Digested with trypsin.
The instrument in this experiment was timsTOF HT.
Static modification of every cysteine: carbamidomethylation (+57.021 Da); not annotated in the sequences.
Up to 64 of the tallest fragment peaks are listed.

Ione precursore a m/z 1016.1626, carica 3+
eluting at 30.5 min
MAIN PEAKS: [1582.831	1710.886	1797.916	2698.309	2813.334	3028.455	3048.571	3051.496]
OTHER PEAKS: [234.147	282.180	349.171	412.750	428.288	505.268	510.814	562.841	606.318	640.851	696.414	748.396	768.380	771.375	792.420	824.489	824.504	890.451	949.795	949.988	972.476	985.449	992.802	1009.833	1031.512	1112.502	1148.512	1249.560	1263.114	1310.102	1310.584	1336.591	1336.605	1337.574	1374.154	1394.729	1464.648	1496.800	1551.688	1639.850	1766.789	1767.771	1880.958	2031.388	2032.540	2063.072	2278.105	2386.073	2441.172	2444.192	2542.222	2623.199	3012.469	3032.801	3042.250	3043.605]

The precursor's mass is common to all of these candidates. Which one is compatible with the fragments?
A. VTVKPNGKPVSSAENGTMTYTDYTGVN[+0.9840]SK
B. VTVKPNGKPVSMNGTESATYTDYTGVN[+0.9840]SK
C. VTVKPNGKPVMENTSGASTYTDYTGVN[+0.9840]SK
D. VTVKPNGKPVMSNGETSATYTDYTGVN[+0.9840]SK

Candidate C, VTVKPNGKPVMENTSGASTYTDYTGVN[+0.9840]SK. Counting the matched b and y ions gives 22 for A, 23 for B, 31 for C and 23 for D.

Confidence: 98%
Annotation:
234.15 y2
282.18 b3-18
349.17 y3
412.75 b8(2+)
428.29 b4
505.27 y5
510.81 b10(2+)
606.32 y6
640.85 b12(2+)
696.41 b7
748.40 b14(2+)
824.50 b8
890.45 b18-18(2+)
949.99 b19(2+)
985.45 y9
1031.51 b20(2+)
1148.51 y10
1249.56 y11
1263.11 b24-17(2+)
1310.10 y25(2+)
1336.59 y12
1374.15 y26(2+)
1464.65 y14
1551.69 y15
1582.83 b15
1639.85 b16
1710.89 b17
1766.79 y17
1797.92 b18
1880.96 b19-18
2278.11 b22
2441.17 b23
2542.22 b24
2698.31 b26
2813.33 b27